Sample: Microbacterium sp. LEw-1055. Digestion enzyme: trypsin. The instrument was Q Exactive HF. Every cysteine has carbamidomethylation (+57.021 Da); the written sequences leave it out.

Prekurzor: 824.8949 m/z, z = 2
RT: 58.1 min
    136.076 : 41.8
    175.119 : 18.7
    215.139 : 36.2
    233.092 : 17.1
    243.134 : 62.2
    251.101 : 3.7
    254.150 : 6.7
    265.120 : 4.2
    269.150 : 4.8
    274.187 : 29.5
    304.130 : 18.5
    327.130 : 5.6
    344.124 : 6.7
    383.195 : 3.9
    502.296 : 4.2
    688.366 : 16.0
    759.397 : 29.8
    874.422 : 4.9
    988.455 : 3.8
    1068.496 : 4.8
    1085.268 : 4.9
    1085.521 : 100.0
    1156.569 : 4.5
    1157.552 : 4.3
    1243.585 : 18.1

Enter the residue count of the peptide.
A total of 15 residues.

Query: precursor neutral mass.
From (m/z − 1.00728) × 2 we get 1647.775 Da.

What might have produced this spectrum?
LEYSAPNDAGEVEVR (almost certain, 99%)

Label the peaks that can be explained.
136.076 (imm(Y)); 175.119 (y1); 215.139 (a2); 233.092 (internal YS-H2O); 243.134 (b2); 251.101 (internal YS); 274.187 (y2); 327.130 (internal PND); 502.296 (y4); 688.366 (y6); 759.397 (y7); 874.422 (y8); 988.455 (y9); 1068.496 (y10-NH3); 1085.521 (y10); 1156.569 (y11); 1243.585 (y12)

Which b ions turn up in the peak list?
b2.

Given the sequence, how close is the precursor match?
The calculated m/z is 824.8943, so the error is +0.7 ppm.